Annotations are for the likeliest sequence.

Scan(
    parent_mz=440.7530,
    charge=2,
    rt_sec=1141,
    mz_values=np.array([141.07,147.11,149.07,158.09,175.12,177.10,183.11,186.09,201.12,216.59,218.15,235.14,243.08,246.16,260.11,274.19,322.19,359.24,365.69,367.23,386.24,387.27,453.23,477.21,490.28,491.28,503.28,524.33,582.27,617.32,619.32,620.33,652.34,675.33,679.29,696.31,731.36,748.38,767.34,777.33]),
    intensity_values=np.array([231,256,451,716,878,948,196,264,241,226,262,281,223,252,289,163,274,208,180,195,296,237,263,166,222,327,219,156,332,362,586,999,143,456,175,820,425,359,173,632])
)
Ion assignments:
175.12 → y1 +R
274.19 → y2 +V
387.27 → y3 +L
524.33 → y4 +H
158.09 → y1-NH3
477.21 → b4-NH3
Best candidate: QDLHLVR, high
Mods: none; Theoretical neutral mass: 879.4926 Da; Neutral mass: 879.491 Da

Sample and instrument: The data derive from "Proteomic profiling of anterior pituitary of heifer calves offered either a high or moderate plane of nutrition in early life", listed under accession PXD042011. In terms of species, the sample is from Bos taurus. Recorded for this sample: material: anterior pituitary; treatment: high plane of nutrition; time: 21 weeks of age. Digestion protease: trypsin. Acquisition: HCD on Q Exactive HF.